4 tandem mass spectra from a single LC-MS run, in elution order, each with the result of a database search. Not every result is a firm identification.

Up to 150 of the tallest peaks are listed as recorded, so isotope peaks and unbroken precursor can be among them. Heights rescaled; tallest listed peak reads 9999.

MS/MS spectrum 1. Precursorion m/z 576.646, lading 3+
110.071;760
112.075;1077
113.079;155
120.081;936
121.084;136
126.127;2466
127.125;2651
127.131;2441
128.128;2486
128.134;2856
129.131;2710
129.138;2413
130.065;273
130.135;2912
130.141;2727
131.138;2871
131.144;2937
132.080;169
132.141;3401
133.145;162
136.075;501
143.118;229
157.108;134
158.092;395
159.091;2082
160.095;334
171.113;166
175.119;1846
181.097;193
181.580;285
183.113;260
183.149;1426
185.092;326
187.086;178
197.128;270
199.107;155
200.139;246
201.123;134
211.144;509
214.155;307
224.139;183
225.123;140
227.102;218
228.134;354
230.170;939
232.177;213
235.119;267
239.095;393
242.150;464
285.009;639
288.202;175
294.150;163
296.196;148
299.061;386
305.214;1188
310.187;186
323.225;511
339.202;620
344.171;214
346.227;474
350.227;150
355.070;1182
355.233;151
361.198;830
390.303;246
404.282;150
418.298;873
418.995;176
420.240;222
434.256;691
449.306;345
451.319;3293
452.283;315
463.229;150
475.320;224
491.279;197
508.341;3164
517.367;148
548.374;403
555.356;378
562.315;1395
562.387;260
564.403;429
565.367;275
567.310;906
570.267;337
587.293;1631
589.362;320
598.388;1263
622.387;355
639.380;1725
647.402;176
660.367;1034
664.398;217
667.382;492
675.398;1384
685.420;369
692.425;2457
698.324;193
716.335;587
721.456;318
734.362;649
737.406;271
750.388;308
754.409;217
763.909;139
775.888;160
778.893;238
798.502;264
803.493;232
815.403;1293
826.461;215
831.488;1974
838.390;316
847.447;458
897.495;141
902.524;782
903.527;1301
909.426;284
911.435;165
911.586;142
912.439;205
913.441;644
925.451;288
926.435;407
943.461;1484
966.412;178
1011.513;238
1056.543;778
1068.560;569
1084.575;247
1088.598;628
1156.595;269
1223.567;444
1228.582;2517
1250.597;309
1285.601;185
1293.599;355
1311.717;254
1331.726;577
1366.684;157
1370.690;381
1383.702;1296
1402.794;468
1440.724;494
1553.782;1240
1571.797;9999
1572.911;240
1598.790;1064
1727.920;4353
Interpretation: [TMTpro]-IGNLQTDLSDGLR with a sodium ion in place of a proton (+21.982 Da) (unlocalised)
Conf.: 40%
Competing matches: none
Explained peaks: 126.127 = tag reporter, 127.125 = tag reporter, 127.131 = tag reporter, 128.128 = tag reporter, 128.134 = tag reporter, 129.131 = tag reporter, 129.138 = tag reporter, 130.135 = tag reporter, 130.141 = tag reporter, 131.138 = tag reporter, 131.144 = tag reporter, 132.141 = tag reporter, 133.145 = tag reporter, 157.108 = y_1-H2O, 158.092 = y_1-NH3, 175.119 = y_1, 288.202 = y_2, 305.214 = cleaved tag, 390.303 = a_1, 418.298 = b_1, 475.320 = b_2, 589.362 = b_3, 660.367 = y_6, 685.420 = b_4-NH3, 1068.560 = b_7, 1293.599 = y_12-NH3, 1366.684 = b_10-NH3, 1383.702 = b_10, 1440.724 = b_11, 1727.920 = parent

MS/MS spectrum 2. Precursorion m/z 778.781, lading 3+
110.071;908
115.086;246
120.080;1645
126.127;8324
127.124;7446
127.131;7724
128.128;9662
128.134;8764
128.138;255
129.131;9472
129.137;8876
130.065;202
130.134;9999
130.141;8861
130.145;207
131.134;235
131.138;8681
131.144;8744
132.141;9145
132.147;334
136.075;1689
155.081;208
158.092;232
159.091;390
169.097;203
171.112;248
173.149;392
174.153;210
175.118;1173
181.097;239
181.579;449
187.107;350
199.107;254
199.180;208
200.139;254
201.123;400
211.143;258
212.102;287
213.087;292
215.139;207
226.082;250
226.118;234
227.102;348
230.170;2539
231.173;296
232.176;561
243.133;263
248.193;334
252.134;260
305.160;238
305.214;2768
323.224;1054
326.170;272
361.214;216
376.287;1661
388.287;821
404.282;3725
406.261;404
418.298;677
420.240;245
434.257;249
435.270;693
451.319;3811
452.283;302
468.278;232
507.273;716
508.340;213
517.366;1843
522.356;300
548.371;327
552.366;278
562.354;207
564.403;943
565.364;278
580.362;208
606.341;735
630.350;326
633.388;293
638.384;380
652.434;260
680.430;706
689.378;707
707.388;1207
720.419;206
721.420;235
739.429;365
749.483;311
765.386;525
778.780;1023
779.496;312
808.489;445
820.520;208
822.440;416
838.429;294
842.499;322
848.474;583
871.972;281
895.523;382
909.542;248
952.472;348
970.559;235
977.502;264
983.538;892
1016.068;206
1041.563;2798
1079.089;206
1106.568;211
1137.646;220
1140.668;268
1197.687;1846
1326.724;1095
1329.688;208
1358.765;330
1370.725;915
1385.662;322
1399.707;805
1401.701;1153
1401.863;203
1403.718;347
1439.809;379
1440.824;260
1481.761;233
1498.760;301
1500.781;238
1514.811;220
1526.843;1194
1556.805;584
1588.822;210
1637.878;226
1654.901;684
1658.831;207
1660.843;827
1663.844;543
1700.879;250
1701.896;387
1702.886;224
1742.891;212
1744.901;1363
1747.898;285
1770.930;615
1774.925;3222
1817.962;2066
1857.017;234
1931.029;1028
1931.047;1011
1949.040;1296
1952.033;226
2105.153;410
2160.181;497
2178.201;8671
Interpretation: no reliable match

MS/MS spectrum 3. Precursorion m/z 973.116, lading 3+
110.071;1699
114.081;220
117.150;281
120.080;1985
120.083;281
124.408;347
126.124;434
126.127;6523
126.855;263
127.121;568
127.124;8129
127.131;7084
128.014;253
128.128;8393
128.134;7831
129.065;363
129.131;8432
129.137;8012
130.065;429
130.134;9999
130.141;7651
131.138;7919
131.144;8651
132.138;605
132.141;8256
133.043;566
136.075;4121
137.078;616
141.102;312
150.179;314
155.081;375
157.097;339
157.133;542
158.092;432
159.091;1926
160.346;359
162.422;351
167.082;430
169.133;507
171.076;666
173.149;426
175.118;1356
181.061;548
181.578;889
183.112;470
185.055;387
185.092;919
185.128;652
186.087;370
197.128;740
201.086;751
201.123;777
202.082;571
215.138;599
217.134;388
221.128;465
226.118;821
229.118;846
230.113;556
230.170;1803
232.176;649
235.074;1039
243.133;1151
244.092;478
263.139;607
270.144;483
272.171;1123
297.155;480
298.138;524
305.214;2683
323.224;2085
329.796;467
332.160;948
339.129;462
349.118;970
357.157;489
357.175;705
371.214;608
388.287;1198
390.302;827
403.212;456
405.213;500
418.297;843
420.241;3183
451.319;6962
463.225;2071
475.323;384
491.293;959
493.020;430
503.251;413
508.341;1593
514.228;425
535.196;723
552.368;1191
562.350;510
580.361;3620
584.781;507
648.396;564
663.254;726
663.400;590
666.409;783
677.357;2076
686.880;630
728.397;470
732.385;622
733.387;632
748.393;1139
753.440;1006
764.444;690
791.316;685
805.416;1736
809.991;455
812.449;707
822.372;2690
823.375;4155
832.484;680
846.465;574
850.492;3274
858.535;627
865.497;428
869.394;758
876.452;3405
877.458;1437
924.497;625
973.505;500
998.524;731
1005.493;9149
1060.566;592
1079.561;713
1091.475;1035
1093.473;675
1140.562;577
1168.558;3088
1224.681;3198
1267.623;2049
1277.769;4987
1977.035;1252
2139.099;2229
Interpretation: M[Oxidation]SNWQGAIDSC[Carbamidomethyl]LEALEMDPSNTK[TMTpro]
Conf.: 90%
Competing matches: none
Modified residues: oxidation on M1, carbamidomethylation on C11 and a TMTpro tag on K23
Cleavages seen: 10 of 22
Protein: Peptidyl-prolyl cis-trans isomerase D (Ppid, Q9CR16)
Explained peaks: 126.124 = tag reporter, 126.127 = tag reporter, 127.121 = tag reporter, 127.124 = tag reporter, 127.131 = tag reporter, 128.128 = tag reporter, 128.134 = tag reporter, 129.131 = tag reporter, 129.137 = tag reporter, 130.134 = tag reporter, 130.141 = tag reporter, 131.138 = tag reporter, 131.144 = tag reporter, 132.138 = tag reporter, 132.141 = tag reporter, 133.043 = imm(C(cam)), 159.091 = imm(W), 171.076 = b_2-CH4SO, 235.074 = b_2, 305.214 = cleaved tag, 349.118 = b_3, 451.319 = y_1, 535.196 = b_4, 552.368 = y_2, 648.396 = y_3-H2O, 663.254 = b_5, 666.409 = y_3, 753.440 = y_4, 791.316 = b_7, 832.484 = y_5-H2O, 850.492 = y_5

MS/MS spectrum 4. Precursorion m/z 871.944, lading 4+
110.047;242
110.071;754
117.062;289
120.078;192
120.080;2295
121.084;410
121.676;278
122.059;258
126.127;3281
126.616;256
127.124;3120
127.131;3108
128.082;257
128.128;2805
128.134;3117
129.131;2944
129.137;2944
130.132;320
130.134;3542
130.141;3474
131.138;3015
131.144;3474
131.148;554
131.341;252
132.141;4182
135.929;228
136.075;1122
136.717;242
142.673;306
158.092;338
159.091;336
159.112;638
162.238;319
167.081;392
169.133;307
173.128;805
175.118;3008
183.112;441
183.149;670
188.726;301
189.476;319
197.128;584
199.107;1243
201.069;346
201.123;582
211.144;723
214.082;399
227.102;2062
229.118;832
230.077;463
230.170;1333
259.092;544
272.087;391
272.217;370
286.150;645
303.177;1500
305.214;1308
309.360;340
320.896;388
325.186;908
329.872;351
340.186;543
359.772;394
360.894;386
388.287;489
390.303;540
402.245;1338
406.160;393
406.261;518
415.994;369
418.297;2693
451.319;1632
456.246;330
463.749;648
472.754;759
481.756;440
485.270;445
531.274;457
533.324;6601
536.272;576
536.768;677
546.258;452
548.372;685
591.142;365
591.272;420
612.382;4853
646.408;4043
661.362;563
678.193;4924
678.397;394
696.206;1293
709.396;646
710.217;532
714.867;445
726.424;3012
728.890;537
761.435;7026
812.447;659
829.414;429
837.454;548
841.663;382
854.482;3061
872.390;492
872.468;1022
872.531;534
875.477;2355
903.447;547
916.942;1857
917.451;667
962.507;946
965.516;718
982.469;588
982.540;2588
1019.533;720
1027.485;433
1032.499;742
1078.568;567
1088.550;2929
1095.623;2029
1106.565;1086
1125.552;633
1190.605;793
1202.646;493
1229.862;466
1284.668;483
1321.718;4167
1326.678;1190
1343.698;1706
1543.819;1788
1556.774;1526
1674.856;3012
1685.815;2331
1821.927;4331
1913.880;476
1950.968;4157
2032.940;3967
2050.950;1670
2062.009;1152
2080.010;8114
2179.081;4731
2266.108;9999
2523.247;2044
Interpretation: no peptide assigned

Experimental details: The material is from Mus musculus. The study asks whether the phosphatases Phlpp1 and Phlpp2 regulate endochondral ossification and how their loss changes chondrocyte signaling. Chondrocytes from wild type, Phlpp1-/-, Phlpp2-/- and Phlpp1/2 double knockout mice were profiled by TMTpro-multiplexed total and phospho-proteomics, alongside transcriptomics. Cleaved with trypsin. Measurements were performed with Orbitrap Fusion Lumos as the instrument.